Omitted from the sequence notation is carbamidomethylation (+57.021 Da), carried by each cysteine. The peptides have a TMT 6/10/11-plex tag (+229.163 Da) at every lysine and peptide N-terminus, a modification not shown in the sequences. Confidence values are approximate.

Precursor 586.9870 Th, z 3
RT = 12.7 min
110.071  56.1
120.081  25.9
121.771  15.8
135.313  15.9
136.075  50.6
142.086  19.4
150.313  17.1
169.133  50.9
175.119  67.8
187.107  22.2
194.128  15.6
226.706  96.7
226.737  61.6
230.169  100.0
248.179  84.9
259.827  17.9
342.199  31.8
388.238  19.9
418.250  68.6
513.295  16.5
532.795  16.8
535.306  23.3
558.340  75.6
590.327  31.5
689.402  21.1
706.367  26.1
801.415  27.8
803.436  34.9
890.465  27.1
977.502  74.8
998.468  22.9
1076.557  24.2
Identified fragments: 175.119 -> y1 | 590.327 -> y5 | 689.402 -> y6 | 803.436 -> y7 | 890.465 -> y8 | 977.502 -> y9 | 418.250 -> b2 | 230.169 -> cleaved tag
Likeliest peptide: STPAPVSSNVNTISR (very strong)
Molecular formula: C71[13C]4H128N21[15N]O26 | Mass error: -4.7 ppm | Bonds covered: 7 of 14 | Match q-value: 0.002 | Stretches of unproven order: S1-T2, P3-V6, N11-S14

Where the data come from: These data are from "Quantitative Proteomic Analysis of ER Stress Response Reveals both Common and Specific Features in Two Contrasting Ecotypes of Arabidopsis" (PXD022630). The sample was taken from Arabidopsis thaliana. The sample: material: whole seedlings. Digest: trypsin. MS2 spectra: HCD, acquired on Q Exactive.